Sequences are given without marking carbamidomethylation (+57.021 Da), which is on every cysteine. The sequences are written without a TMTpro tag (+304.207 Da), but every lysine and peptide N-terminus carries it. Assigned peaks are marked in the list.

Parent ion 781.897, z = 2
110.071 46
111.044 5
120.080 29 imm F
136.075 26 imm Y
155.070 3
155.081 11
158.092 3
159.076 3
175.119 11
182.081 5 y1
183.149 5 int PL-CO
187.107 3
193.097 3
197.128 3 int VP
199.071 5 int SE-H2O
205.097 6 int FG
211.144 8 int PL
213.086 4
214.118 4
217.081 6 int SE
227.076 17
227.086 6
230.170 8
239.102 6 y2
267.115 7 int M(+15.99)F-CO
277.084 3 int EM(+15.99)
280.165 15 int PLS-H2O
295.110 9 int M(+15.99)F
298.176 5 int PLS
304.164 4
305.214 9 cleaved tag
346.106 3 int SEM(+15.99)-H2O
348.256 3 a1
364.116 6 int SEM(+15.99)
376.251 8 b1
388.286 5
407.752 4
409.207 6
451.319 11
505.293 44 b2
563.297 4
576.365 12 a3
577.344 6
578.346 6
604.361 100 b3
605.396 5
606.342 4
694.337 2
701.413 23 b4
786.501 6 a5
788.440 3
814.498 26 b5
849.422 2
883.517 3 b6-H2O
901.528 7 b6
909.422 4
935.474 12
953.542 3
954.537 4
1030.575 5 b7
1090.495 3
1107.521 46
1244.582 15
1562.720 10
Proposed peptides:
1. AEVPLSEM(+15.99)FGY - 90%
Chemical formula: C65[13C]7H108N12[15N]2O22S
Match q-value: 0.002
Order taken from the database: M8-F9

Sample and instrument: Protease: trypsin. Spectra were acquired on Orbitrap Exploris 480. Fragment peaks have been charge-reduced to 1+ wherever their charge could be determined.